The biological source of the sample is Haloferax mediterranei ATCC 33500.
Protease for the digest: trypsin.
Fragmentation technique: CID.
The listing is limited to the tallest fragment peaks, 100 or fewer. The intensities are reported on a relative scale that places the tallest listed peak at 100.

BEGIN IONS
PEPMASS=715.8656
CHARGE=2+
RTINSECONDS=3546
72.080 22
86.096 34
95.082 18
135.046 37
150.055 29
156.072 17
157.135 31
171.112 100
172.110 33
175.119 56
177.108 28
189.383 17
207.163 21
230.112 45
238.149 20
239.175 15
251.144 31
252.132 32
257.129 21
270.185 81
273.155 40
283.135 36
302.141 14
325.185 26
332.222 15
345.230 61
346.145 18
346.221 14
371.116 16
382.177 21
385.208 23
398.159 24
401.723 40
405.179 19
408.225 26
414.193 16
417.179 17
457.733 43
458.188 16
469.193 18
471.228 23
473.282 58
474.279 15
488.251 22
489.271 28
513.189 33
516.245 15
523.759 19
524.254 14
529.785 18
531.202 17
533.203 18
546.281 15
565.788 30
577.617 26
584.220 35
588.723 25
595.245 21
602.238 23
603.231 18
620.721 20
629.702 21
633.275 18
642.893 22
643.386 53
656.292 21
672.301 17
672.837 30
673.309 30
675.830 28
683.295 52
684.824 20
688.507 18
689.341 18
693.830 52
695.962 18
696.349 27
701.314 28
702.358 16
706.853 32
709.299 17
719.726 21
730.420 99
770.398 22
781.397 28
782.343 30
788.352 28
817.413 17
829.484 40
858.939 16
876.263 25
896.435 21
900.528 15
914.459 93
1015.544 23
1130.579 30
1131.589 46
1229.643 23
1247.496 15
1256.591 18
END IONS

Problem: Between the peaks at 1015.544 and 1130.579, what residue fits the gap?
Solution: A residue mass of 115.027, that of aspartate (D), matches the observed gap of 115.035.

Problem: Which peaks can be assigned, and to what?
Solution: y1 +R 175.119; y3 +GL 345.230; y4 +Q 473.282; y6 +GL 643.386; y7 +S 730.420; y8 +V 829.484; y9 +A 900.528; y10 +D 1015.544; y11 +D 1130.579; y11^2 565.788; y12 +V 1229.643; b6 531.202; b7 +A 602.238; b8 +V 701.314; b9 +S 788.352; b14 1256.591; b4-18 283.135; b5-18 398.159; b6-18 513.189; b7-18 584.220; b8-18 683.295; a8 673.309; precursor-18^2 706.853; imm. V 72.080; imm. L/I 86.096

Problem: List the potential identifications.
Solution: GGSVDDAVSGLQGLR
Reliability: 99%
Other contenders: none close

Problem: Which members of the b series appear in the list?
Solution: b6, b7, b8, b9 and b14.

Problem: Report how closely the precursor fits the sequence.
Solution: Compared with the calculated m/z (715.8653), the error amounts to +0.4 ppm.

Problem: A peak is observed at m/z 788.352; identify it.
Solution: m/z 788.352 is assigned as b9, that is, the first 9 residues (GGSVDDAVS), charge 1+.

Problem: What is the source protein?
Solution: Permease (HFX_2117, I3R6E8), residues 237 to 251.